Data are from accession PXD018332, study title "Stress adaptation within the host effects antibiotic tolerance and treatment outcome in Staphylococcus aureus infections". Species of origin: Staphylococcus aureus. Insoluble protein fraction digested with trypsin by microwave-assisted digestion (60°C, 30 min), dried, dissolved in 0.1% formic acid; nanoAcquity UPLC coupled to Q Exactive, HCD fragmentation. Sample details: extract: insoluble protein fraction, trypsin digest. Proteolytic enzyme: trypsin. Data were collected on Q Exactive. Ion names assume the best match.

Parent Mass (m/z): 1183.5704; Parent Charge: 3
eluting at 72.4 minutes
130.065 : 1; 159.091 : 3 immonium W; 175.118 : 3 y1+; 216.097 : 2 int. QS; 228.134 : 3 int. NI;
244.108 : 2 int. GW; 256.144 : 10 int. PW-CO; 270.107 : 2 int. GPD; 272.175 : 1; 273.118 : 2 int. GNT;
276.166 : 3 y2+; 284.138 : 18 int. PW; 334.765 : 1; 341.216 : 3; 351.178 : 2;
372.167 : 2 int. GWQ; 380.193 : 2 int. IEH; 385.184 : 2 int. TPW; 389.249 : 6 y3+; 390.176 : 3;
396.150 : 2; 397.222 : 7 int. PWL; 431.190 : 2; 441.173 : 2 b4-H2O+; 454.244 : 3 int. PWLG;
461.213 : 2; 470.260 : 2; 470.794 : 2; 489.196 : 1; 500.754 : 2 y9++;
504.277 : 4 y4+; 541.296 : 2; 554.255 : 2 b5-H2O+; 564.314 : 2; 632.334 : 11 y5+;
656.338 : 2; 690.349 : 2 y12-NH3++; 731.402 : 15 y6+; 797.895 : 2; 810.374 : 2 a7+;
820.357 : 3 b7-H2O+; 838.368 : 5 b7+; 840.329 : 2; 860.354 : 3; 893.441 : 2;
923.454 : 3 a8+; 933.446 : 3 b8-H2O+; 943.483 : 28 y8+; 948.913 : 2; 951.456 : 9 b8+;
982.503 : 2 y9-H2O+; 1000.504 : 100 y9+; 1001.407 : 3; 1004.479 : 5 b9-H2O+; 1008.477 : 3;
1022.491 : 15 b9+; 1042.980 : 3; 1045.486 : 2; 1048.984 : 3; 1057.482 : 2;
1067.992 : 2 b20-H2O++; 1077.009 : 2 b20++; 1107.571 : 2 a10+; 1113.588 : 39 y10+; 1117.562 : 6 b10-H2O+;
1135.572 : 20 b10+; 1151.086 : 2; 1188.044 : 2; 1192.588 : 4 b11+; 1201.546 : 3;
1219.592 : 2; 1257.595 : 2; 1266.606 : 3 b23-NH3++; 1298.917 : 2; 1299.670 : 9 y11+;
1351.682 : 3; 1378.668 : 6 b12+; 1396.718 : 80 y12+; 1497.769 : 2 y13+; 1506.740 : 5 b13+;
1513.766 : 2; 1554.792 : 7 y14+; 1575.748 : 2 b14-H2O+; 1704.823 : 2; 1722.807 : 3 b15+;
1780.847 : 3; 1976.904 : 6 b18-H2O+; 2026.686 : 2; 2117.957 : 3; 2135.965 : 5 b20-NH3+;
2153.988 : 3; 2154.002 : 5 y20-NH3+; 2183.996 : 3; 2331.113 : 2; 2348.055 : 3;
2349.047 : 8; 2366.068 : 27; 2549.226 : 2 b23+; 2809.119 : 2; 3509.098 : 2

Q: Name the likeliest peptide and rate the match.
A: EQSNIEHIAIGWQSEGNTGTPWLGPDVQDLTR [99%]

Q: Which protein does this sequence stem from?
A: Coproporphyrin III ferrochelatase (cpfC, P64124), residues 208 to 239.

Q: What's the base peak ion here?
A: m/z: 1000.504 | Ion: y9+ | Description: the last 9 residues (GPDVQDLTR), charge 1+

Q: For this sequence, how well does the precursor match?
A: Calculation gives m/z 1183.5729, hence an error of -2.1 ppm.

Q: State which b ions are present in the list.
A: b7, b8, b9, b10, b11, b12, b13, b15, b20 and b23.